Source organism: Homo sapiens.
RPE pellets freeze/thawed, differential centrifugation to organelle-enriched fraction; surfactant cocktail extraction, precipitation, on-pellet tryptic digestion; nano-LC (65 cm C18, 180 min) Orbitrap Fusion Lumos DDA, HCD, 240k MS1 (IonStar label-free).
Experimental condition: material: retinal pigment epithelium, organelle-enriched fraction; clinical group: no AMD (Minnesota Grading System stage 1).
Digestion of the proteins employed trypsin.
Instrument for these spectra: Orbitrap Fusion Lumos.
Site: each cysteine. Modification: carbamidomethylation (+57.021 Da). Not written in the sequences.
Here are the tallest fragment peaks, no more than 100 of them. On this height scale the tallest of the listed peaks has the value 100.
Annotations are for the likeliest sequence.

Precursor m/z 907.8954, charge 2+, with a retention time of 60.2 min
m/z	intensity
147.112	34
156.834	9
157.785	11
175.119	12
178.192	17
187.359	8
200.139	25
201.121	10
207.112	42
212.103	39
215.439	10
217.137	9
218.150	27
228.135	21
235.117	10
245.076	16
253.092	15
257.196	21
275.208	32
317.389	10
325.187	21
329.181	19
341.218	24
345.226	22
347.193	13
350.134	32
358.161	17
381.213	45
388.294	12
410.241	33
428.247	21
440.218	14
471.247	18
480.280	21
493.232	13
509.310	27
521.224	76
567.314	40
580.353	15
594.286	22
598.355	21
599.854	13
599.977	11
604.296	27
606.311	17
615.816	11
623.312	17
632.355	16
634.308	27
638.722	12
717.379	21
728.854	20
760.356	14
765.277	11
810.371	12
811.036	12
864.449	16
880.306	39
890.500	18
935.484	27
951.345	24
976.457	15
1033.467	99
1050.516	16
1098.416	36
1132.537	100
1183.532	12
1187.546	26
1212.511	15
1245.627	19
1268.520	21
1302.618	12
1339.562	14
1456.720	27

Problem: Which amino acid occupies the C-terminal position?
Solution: Residue: lysine (K).

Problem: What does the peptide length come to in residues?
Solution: A total of 16 residues.

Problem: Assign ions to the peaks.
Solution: y1 +K (147.112), y2 +A (218.150), y3 +E (347.193), y6 +GAE (604.296), y7 +L (717.379), y8 +F (864.449), y9 +A (935.484), y10 +D (1050.516), y11 +H (1187.546), y11^2 (594.286), y12 +D (1302.618), b3 +SFD (350.134), b6 +YDH (765.277), b7 +D (880.306), b8 +A (951.345), b9 +F (1098.416), b11 +LG (1268.520), b12 +A (1339.562), y2-18 (200.139), y2-17 (201.121), y3-18 (329.181), y10-17 (1033.467), a2 (207.112)

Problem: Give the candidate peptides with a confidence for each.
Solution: SFDYDHDAFLGAEEAK, probability 99%